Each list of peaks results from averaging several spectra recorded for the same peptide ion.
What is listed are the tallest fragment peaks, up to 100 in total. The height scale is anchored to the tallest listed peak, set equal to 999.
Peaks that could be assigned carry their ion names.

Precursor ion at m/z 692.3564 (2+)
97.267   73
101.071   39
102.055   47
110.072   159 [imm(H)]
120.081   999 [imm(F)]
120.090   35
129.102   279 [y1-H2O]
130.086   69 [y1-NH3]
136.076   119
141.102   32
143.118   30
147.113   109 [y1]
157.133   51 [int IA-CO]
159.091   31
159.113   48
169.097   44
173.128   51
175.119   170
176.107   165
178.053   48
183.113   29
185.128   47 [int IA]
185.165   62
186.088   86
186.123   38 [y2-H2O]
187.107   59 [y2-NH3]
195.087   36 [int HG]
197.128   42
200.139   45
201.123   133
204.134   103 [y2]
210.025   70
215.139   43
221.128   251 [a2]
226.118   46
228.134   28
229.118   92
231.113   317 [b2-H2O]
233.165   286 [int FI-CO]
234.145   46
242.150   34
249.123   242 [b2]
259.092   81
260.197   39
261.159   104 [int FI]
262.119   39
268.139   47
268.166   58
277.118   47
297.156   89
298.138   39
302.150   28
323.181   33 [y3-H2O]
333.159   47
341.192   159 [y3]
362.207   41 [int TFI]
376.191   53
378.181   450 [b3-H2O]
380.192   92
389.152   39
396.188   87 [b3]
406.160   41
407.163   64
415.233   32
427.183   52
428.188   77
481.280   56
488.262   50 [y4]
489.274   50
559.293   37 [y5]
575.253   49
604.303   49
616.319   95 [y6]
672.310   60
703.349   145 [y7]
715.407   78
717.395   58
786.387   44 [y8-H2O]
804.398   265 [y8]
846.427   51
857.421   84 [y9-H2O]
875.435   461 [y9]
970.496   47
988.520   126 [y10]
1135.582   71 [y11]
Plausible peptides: {"FTFIATSGAFHGK": "confident"}
Modifications: none
Calculated monoisotopic mass: 1382.6983 Da
Intensity explained: 63%
Backbone bonds with an ion: 11 of 12
Protein: Putrescine aminotransferase (patA, P42588)
Residues: 171-183
Residues whose order the peaks leave open: F1-T2

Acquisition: Species sampled: Escherichia coli. Fragmentation technique: HCD.